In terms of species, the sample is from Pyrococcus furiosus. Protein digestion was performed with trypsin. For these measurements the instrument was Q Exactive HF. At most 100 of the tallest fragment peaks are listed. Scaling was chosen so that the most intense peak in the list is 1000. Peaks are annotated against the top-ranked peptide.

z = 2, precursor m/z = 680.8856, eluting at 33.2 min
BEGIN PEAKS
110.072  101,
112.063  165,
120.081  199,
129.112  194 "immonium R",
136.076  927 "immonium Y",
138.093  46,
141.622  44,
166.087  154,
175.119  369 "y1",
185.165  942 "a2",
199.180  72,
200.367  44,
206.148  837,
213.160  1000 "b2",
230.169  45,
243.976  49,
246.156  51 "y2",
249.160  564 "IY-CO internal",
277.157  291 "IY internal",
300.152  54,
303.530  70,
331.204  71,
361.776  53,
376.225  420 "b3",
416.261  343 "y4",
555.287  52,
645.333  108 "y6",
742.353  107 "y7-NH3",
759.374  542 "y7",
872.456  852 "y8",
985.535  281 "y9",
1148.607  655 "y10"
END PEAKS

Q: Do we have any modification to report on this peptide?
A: No modifications to list.

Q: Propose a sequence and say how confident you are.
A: VIYIINNDAVAR
Match confidence: 0.99

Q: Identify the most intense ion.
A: m/z 213.160 is b2: the first 2 residues (VI), charge 1+.

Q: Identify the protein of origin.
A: Dipeptide-binding protein (PF1408, Q8U121), residues 482 to 493.

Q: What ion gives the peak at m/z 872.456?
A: The annotation at m/z 872.456 is y8, which stands for the last 8 residues (INNDAVAR), charge 1+.